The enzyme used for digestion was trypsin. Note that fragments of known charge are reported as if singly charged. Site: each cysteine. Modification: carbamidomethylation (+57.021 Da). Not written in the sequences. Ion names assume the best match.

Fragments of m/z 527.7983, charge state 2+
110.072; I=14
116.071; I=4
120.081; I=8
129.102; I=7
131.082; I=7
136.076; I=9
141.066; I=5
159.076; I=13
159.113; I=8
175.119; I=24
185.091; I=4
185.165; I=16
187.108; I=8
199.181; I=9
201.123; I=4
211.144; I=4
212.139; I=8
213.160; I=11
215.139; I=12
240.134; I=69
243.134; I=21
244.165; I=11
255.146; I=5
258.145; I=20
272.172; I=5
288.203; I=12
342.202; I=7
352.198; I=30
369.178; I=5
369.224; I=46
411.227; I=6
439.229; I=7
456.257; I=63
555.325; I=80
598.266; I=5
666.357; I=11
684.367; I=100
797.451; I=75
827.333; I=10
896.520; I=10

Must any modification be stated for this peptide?
No, there is none to report.

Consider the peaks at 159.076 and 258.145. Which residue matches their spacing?
The distance between the peaks is 99.069, which fits the residue mass of valine (V), 99.068.

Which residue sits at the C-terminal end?
R, that is, arginine.

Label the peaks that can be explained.
175.119: y1; 272.172: y2; 369.224: y3; 456.257: y4; 555.325: y5; 684.367: y6; 797.451: y7; 896.520: y8; 159.076: b2; 258.145: b3; 255.146: y2-NH3; 352.198: y3-NH3; 439.229: y4-NH3; 666.357: y6-H2O; 141.066: b2-H2O; 240.134: b3-H2O; 131.082: a2; 159.113: int(SV-CO); 185.091: int(SP); 185.165: int(VL-CO); 187.108: int(SV); 213.160: int(VL); 215.139: int(LE-CO); 243.134: int(LE); 342.202: int(VLE)

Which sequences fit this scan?
ASVLEVSPPR
Assignment confidence: 99%

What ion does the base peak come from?
Identity of m/z 684.367: y6 - the last 6 residues (EVSPPR), charge 1+.

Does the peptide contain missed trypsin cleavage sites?
None present.